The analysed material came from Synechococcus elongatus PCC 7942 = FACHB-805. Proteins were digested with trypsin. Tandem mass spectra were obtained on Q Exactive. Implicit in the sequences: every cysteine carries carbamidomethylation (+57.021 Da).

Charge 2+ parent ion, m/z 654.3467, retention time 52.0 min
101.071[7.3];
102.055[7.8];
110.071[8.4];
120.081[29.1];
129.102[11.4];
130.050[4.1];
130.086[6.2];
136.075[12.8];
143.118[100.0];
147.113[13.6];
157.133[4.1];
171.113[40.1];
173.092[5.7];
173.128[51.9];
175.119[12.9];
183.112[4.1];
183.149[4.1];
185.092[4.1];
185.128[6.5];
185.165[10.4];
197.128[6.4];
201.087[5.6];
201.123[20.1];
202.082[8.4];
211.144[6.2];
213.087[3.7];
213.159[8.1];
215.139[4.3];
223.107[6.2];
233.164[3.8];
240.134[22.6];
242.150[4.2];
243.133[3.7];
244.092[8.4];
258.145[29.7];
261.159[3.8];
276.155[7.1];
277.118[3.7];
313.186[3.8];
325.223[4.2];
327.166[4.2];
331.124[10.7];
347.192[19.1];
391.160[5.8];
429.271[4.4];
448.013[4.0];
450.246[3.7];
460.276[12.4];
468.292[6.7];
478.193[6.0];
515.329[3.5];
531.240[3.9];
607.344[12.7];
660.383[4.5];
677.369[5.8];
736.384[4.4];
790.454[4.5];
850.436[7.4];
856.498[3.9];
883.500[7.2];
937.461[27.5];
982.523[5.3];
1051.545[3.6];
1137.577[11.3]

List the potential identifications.
GISLSNEFLAEK
Estimated confidence: almost certain
Could also be: none

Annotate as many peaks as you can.
143.118 [a2+], 173.128 [internal IS-CO], 171.113 [b2+], 258.145 [b3+], 120.081 [imm(F)], 937.461 [y8+], 240.134 [b3-H2O+], 201.123 [internal IS], 347.192 [y3+], 147.113 [y1+], 607.344 [y5+], 460.276 [y4+], 129.102 [y1-H2O+], 1137.577 [y10+], 331.124 [internal SNE], 202.082 [internal SN], 244.092 [internal NE], 102.055 [imm(E)], 850.436 [y7+], 276.155 [y2+], 185.128 [internal LA], 130.086 [y1-NH3+], 478.193 [internal SNEF], 391.160 [internal NEF], 173.092 [internal AE-CO], 201.087 [internal AE], 736.384 [y6+], 183.112 [internal IS-H2O], 157.133 [internal LA-CO], 233.164 [internal FL-CO], 261.159 [internal FL], 277.118 [internal EF]

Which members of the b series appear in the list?
b2 and b3.

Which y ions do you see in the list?
y1, y2, y3, y4, y5, y6, y7, y8 and y10.